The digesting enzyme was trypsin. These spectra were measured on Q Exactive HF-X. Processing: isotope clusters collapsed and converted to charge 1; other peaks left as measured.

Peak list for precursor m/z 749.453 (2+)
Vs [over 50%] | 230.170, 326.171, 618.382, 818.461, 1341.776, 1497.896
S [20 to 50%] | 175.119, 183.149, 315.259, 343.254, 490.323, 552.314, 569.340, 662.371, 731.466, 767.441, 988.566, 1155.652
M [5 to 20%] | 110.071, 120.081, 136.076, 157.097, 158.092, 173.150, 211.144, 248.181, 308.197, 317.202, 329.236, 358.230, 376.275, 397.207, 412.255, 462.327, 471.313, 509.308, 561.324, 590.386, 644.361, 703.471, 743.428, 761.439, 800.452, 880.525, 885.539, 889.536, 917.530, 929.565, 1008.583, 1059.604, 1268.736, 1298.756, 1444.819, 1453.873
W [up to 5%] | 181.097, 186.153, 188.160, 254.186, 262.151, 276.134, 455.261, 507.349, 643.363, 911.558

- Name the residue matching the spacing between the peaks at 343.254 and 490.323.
  The spacing comes out at 147.069. That corresponds to phenylalanine (F), residue mass 147.068.

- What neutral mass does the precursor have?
  1496.891 Da, i.e. (m/z − 1.00728) × 2.

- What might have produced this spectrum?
  1) (tmt)-LFQLPTPPLSR (99%)

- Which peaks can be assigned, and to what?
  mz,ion
175.119,y(1)
262.151,y(2)
569.340,y(5)
767.441,y(7)
880.525,y(8)
1008.583,y(9)
1155.652,y(10)
343.254,b(1)
490.323,b(2)
618.382,b(3)
731.466,b(4)
929.565,b(6)
158.092,y(1)-17
455.261,y(4)-17
552.314,y(5)-17
911.558,b(6)-18
315.259,a(1)
462.327,a(2)
590.386,a(3)
703.471,a(4)
1497.896,precursor
308.197,internal-PPL
120.081,immonium F
230.170,cleaved tag

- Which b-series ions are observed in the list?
  b1, b2, b3, b4 and b6.

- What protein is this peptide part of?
  Choline/ethanolaminephosphotransferase 1 (CEPT1, Q9Y6K0), residues 35 to 45.

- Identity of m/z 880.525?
  It is y(8) at m/z 880.525: the last 8 residues (LPTPPLSR), charge 1+.